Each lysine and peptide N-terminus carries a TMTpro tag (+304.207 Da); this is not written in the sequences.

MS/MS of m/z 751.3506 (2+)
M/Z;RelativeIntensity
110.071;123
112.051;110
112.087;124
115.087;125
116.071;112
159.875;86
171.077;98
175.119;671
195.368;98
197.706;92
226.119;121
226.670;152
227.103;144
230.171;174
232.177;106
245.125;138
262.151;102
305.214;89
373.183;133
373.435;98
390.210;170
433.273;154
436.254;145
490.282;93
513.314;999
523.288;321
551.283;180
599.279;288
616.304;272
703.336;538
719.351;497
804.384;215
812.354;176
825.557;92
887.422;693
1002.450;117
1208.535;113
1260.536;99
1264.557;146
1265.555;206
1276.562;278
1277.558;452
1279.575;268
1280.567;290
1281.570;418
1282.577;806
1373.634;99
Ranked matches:
- MDM[+15.9949]TSPEQSR (99%)
Modified residues: oxidation on M3
Formula: C53[13C]7H101N15[15N]2O23S2
Calculated monoisotopic mass: 1500.6873 Da
Intensity explained: 43%
Bonds covered: 8 of 9
Protein match: Chromosome alignment-maintaining phosphoprotein 1 (CHAMP1, Q96JM3)
Position in protein: 671-680
Taxon: Homo sapiens
Residues whose order the peaks leave open: P6-E7
Fragment ions:
887.422	y8-CH4SO
175.119	y1
703.336	y6
719.351	precursor-CH4SO^2
523.288	a2
599.279	y5-NH3
616.304	y5
804.384	y7
551.283	b2
390.210	y3
436.254	b1
245.125	y2-NH3
373.183	y3-NH3
112.087	imm(R-NH3)
1002.450	y9-CH4SO
262.151	y2
305.214	intact tag

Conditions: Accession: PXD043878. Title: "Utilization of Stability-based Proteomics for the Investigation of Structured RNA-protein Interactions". The sample material stems from Homo sapiens. Sample conditions: strain: LNCaP; material: nuclear lysate. Peptides were produced with trypsin as the protease. For these measurements the instrument was Orbitrap Exploris 480 and fragmentation was done by HCD.